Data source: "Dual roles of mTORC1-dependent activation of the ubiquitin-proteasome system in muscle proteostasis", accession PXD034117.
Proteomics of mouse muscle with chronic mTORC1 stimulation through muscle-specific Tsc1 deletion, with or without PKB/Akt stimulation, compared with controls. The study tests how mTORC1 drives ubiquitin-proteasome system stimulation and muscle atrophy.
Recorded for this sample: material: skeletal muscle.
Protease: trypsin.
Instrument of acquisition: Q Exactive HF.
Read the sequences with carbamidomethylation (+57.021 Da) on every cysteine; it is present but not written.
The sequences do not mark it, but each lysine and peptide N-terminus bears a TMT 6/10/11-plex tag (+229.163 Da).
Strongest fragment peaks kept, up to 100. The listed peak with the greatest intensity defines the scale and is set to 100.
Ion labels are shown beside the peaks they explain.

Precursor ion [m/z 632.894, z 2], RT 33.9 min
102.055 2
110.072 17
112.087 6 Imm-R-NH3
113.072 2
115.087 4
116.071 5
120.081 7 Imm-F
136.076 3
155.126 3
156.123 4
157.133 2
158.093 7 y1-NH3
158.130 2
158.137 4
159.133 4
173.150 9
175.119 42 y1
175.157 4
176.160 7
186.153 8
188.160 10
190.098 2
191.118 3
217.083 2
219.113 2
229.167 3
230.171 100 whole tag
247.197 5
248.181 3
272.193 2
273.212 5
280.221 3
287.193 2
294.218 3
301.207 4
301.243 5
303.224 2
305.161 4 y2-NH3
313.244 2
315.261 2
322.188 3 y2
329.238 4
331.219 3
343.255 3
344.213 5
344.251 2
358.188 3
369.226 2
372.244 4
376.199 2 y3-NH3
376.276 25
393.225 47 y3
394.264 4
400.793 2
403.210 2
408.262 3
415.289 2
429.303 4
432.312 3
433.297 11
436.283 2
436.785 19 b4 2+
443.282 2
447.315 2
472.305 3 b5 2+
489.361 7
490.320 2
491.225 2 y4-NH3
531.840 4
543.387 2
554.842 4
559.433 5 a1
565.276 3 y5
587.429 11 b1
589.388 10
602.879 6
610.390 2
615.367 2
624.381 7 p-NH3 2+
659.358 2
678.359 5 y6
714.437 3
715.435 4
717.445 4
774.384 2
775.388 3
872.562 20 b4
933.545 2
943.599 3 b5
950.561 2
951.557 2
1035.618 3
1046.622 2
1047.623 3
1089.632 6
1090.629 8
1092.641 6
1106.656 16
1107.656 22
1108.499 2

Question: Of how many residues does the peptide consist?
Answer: It has 7 residues.

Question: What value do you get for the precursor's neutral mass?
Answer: It is 1263.773 Da, since (m/z − 1.00728) × 2 gives that value.

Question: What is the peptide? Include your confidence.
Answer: KIGDAFR (95%)

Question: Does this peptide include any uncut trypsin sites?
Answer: 1; cleavage was missed after K1.